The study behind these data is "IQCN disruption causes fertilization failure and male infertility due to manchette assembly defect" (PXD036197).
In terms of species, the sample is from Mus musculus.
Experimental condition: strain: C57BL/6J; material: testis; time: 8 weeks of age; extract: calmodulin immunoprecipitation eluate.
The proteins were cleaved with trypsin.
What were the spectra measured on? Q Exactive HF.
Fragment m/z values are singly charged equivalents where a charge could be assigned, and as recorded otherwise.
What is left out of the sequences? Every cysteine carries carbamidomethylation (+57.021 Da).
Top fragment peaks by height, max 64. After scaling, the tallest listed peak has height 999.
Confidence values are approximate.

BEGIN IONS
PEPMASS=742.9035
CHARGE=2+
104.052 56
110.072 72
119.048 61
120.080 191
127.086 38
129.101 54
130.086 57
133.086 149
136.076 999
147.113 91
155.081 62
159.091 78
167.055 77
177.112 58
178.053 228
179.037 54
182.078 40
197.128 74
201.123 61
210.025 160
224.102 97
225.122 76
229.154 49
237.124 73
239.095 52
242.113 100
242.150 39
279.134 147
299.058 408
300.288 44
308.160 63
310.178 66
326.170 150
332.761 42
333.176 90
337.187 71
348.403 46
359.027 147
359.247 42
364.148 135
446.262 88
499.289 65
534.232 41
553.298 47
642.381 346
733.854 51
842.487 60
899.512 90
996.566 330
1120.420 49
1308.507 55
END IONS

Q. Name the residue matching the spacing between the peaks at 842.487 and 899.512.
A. For a gap of 57.025, the match is glycine (G), with residue mass 57.021.

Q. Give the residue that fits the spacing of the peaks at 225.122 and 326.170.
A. A gap of 101.048 fits threonine (T), residue mass 101.048.

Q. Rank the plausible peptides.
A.
* [Gln->pyro-Glu]-QLTYPGSLPVIGEK: very high

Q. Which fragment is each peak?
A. 127.086 (internal PG-CO), 129.101 (y1-H2O), 130.086 (y1-NH3), 136.076 (Imm-Y), 147.113 (y1), 155.081 (internal PG), 197.128 (a2), 201.123 (internal SL), 224.102 (internal PGS-H2O), 225.122 (b2), 242.113 (internal PGS), 308.160 (b3-H2O), 326.170 (b3), 333.176 (y3), 446.262 (y4), 642.381 (y6), 842.487 (y8), 899.512 (y9), 996.566 (y10)

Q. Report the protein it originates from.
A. Inactive serine/threonine-protein kinase TEX14 (Tex14, Q7M6U3), residues 220 to 233.